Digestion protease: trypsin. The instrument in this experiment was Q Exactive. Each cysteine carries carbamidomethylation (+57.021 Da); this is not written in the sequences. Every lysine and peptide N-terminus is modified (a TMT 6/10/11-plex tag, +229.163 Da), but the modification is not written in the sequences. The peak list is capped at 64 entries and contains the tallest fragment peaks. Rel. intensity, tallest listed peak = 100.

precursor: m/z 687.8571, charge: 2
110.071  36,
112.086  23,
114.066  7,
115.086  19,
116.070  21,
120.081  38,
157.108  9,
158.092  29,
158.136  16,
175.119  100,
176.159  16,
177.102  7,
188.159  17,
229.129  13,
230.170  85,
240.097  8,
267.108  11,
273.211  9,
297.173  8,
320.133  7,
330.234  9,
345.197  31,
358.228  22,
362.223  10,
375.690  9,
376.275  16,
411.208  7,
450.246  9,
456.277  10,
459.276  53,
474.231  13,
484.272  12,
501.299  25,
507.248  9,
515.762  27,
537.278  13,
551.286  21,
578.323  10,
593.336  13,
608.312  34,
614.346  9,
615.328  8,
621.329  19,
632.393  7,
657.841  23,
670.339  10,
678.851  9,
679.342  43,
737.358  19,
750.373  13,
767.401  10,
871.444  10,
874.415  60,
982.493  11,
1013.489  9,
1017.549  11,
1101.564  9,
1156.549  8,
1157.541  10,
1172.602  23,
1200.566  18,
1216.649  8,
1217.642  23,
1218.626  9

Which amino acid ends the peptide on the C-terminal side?
R, arginine.

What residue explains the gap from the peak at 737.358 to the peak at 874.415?
The residue mass of histidine (H) is 137.059, which matches the gap of 137.057.

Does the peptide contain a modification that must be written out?
None to report.

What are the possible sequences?
DRHEASGFAR [secure]

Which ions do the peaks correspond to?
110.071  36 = immonium H,
112.086  23 = immonium R-NH3,
114.066  7 = unknown,
115.086  19 = unknown,
116.070  21 = unknown,
120.081  38 = immonium F,
157.108  9 = y1-H2O,
158.092  29 = y1-NH3,
158.136  16 = unknown,
175.119  100 = y1,
176.159  16 = unknown,
177.102  7 = unknown,
188.159  17 = unknown,
229.129  13 = y2-NH3,
230.170  85 = tag ion,
240.097  8 = unknown,
267.108  11 = HE internal,
273.211  9 = unknown,
297.173  8 = unknown,
320.133  7 = unknown,
330.234  9 = unknown,
345.197  31 = b1,
358.228  22 = unknown,
362.223  10 = unknown,
375.690  9 = unknown,
376.275  16 = unknown,
411.208  7 = b5-NH3^2,
450.246  9 = y4,
456.277  10 = unknown,
459.276  53 = unknown,
474.231  13 = unknown,
484.272  12 = b2-NH3,
501.299  25 = b2,
507.248  9 = y9-NH3^2,
515.762  27 = y9^2,
537.278  13 = y5,
551.286  21 = unknown,
578.323  10 = unknown,
593.336  13 = unknown,
608.312  34 = y6,
614.346  9 = unknown,
615.328  8 = unknown,
621.329  19 = b3-NH3,
632.393  7 = unknown,
657.841  23 = unknown,
670.339  10 = unknown,
678.851  9 = precursor-H2O^2,
679.342  43 = precursor-NH3^2,
737.358  19 = y7,
750.373  13 = b4-NH3,
767.401  10 = b4,
871.444  10 = unknown,
874.415  60 = y8,
982.493  11 = b7,
1013.489  9 = y9-NH3,
1017.549  11 = unknown,
1101.564  9 = unknown,
1156.549  8 = unknown,
1157.541  10 = unknown,
1172.602  23 = unknown,
1200.566  18 = unknown,
1216.649  8 = unknown,
1217.642  23 = unknown,
1218.626  9 = unknown

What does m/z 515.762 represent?
m/z 515.762 is labelled y9^2, which refers to the last 9 residues (RHEASGFAR), charge 2+.

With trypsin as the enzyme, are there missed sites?
Count: 1. Location: after R2.

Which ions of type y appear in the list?
y1, y4, y5, y6, y7, y8 and y9.

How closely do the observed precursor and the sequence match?
The deviation from the calculated m/z of 687.8574 is -0.5 ppm.